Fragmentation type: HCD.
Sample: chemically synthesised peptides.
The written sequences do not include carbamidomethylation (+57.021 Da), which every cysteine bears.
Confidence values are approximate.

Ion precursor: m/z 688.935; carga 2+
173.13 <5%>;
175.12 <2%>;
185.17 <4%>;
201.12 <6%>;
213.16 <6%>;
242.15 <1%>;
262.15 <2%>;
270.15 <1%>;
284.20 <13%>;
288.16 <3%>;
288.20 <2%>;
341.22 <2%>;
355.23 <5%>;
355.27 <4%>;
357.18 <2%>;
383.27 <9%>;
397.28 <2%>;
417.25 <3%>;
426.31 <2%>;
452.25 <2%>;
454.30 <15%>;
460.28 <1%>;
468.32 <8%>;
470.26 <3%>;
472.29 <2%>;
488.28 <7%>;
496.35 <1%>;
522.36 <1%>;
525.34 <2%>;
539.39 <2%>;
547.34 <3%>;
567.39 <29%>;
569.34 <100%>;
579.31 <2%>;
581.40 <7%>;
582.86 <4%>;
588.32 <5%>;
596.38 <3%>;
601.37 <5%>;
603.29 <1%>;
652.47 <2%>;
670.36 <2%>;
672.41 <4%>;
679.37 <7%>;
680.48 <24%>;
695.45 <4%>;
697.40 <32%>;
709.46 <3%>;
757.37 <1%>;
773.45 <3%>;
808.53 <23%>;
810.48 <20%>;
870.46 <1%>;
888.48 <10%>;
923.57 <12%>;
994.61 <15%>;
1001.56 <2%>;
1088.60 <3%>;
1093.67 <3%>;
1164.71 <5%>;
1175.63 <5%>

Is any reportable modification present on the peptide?
Nope.

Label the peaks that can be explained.
173.13 = internal-LS-CO, 175.12 = y1, 185.17 = a2, 201.12 = internal-LS, 213.16 = b2, 242.15 = internal-LQ, 262.15 = y2, 284.20 = b3, 355.23 = internal-LLQ, 355.27 = a4, 383.27 = b4, 397.28 = internal-VALL, 454.30 = b5, 472.29 = y4, 539.39 = a6, 547.34 = y10++, 567.39 = b6, 569.34 = y5, 582.86 = y11++, 652.47 = a7, 680.48 = b7, 697.40 = y6, 808.53 = b8, 810.48 = y7, 923.57 = y8, 994.61 = y9, 1093.67 = y10, 1164.71 = y11

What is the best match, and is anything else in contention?
#1 VIAVALLQPPLSR | 0.99